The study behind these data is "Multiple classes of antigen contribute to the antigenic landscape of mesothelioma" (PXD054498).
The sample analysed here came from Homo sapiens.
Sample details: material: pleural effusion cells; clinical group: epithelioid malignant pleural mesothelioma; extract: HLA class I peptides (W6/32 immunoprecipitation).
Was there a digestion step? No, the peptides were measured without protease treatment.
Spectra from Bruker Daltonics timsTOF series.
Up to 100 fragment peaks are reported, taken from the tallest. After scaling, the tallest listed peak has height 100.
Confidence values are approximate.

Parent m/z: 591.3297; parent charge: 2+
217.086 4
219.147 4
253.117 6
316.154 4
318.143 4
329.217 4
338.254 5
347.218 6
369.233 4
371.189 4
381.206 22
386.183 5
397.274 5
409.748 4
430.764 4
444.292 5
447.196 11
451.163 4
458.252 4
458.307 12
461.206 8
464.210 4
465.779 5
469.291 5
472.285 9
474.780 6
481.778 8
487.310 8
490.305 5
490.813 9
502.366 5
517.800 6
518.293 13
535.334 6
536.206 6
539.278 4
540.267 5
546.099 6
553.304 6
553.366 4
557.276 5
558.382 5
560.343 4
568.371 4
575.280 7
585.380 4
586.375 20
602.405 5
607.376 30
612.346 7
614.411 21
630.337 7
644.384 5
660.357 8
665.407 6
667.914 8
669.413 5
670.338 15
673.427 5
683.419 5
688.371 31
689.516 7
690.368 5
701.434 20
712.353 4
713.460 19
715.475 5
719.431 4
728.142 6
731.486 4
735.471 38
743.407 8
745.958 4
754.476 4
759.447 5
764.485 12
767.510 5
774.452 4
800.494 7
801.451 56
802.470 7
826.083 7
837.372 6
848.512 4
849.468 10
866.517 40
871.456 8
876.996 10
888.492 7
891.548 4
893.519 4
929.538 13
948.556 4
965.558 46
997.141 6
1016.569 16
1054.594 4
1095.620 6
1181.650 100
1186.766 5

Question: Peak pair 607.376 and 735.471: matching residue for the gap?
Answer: The spacing comes out at 128.095. That corresponds to lysine (K), residue mass 128.095.

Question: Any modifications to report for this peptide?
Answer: No, there is none to report.

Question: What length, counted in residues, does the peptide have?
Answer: A total of 10 residues.

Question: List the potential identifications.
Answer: SEVMKLLKSF
Probability: 99%

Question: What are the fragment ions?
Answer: y2+ (253.117), y3+ (381.206), y5+ (607.376), y6+ (735.471), y7+ (866.517), y8+ (965.558), b2+ (217.086), b3+ (316.154), b4+ (447.196), b5+ (575.280), b6+ (688.371), b7+ (801.451), b8+ (929.538), b9+ (1016.569), y7-H2O+ (848.512), y7-NH3+ (849.468), y8-NH3+ (948.556), y8-NH3++ (474.780), b5-H2O+ (557.276), b6-H2O+ (670.338), parent+ (1181.650), internal-LKS (329.217), internal-VMKL (472.285)